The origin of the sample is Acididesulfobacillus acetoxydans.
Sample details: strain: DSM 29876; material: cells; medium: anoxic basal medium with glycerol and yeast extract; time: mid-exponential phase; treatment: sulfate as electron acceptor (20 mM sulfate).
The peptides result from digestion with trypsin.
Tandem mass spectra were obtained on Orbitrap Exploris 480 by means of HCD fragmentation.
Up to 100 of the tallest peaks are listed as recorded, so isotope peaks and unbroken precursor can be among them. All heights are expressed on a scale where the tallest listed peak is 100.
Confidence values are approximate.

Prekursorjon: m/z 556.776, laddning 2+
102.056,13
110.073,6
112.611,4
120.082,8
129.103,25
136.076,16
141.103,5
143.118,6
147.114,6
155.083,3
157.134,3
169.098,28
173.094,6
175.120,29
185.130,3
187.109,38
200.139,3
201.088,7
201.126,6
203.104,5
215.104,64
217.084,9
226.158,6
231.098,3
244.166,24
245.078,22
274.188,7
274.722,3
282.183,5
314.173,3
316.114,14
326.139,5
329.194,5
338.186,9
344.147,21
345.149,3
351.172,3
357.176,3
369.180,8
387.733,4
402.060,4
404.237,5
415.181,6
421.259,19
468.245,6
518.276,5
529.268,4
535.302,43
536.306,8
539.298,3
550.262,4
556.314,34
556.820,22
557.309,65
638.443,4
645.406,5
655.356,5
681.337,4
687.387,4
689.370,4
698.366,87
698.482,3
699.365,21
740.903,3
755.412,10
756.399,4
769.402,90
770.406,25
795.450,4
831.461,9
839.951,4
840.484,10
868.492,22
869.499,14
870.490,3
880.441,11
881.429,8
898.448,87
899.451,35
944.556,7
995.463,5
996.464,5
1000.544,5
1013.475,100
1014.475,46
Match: VDEAYNFVR (confidence 99%)
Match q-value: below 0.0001 | Species: Acididesulfobacillus acetoxydans | Precursor neutral mass: 1111.537 Da
What each peak is: 102.056 -> immonium E, 120.082 -> immonium F, 136.076 -> immonium Y, 173.094 -> internal EA-CO, 175.120 -> y1, 187.109 -> a2, 201.088 -> internal EA, 215.104 -> b2, 217.084 -> internal DE-CO, 245.078 -> internal DE, 274.188 -> y2, 316.114 -> internal DEA, 326.139 -> b3-H2O, 344.147 -> b3, 345.149 -> b3 13C, 415.181 -> b4, 421.259 -> y3, 518.276 -> y4-NH3, 535.302 -> y4, 536.306 -> y4 13C, 681.337 -> y5-NH3, 698.366 -> y5, 699.365 -> y5 13C, 769.402 -> y6, 770.406 -> y6 13C, 880.441 -> y7-H2O, 898.448 -> y7, 899.451 -> y7 13C, 995.463 -> y8-H2O, 996.464 -> y8-H2O 13C, 1013.475 -> y8, 1014.475 -> y8 13C